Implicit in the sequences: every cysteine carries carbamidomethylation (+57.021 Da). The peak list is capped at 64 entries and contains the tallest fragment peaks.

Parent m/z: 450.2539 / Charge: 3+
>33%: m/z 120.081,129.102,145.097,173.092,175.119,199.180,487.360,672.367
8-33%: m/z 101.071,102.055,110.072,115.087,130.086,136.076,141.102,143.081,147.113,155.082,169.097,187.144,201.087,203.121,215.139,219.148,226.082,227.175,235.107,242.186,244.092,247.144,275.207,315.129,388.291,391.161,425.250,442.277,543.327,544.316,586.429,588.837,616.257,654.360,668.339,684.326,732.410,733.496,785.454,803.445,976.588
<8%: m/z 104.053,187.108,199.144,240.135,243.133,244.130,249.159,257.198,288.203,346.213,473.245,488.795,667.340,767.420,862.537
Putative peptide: TAAENEFVVLKK (highly likely); alternatively ATAENEFVVLKK (less likely)
Another sequence also explains some of the peaks.
Formula: C61H101N15O19 | Precursor error: +0.0 ppm | Matched intensity: 49% | Bond coverage: 10 of 11 | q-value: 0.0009 | Measured neutral mass: 1347.740 Da
Annotated peaks for the leading candidate:
120.081: imm(F)
145.097: a2
129.102: y1-H2O
173.092: b2
487.360: y4
275.207: y2
586.429: y5
147.113: y1
102.055: imm(E)
388.291: y3
733.496: y6
130.086: y1-NH3
976.588: y8
155.082: b2-H2O
315.129: int AEN
588.837: y10²⁺
544.316: y9-H2O²⁺
616.257: b6
391.161: int NEF
862.537: y7
488.795: y8²⁺
244.130: b3
257.198: y2-H2O
346.213: int FVV
Probable co-eluting peptide: IIETPGIR/2 at m/z 449.77, with y1 175.119, b2 227.175, y2 288.203, y4 442.277, y5 543.327, y6 672.367, y7 785.454

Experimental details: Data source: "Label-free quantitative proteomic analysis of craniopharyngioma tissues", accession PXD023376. Sample species: Homo sapiens. Sample details: material: tumor tissue; clinical group: papillary craniopharyngioma. Protein digestion was performed with trypsin. For these measurements the instrument was Q Exactive Plus and fragmentation was done by HCD.